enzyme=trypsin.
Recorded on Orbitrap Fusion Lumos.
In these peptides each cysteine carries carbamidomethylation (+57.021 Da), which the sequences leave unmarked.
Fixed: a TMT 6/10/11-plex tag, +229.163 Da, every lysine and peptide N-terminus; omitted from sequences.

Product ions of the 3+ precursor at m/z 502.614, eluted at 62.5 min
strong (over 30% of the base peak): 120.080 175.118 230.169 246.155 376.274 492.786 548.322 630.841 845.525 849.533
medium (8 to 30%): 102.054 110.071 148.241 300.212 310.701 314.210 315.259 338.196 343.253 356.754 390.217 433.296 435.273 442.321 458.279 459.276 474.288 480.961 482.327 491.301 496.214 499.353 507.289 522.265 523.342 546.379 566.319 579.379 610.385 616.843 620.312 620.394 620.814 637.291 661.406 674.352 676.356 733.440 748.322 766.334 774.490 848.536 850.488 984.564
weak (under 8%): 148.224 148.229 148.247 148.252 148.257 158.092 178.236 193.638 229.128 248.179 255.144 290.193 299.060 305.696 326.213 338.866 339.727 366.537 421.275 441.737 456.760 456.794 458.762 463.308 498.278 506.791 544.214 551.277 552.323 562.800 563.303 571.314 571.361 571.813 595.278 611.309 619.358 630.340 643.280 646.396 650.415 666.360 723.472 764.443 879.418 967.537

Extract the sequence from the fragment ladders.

The precursor has m/z 502.614 and charge 3+, which gives a neutral mass of 1504.820 Da.

Reading from the C-terminal end, the y series starts at water plus a proton (19.018):
y1 175.118: +156.100 = R
y2 246.155: +71.037 = A
y4 522.265: +276.110 = a mass that would fit E + F
y5 637.291: +115.026 = D
y6 766.334: +129.043 = E
y7 879.418: +113.084 = L/I
End of the y ladder to MH+: 626.41 = an unread stretch

b series, read from the N-terminus, starting from a proton (1.007):
b2 499.353: +498.346 = a mass that would fit L/I + R, after taking off the terminal +229.16
b 984.564: +485.211 = an unread stretch

Between the cleavages of b 499.353 and y 879.418, by the precursor mass: 128.06 = Q

Sequence with mass gaps: <gap 498.346>QLED<gap 276.110>AR. L = Leu or Ile.

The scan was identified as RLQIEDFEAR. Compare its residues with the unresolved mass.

498.346 = [TMT6plex]-RL (calculated 498.348)
276.110 = FE (calculated 276.111)
Calculated mass 1504.820 Da; observed 1504.820 Da.

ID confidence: 99%
Assignments: {"492.786": "b6++", "230.169": "tag ion", "630.841": "b8++", "246.155": "y2+", "175.118": "y1+", "120.080": "immonium F", "766.334": "y6+", "610.385": "b3-NH3+", "522.265": "y4+", "566.319": "b7++", "637.291": "y5+", "482.327": "b2-NH3+", "102.054": "immonium E", "499.353": "b2+", "984.564": "b6+", "435.273": "b5++", "314.210": "b3++", "748.322": "y6-H2O+", "666.360": "b9++", "879.418": "y7+", "229.128": "y2-NH3+", "158.092": "y1-NH3+", "723.472": "b4-NH3+", "305.696": "b3-NH3++", "193.638": "b1++", "967.537": "b6-NH3+"}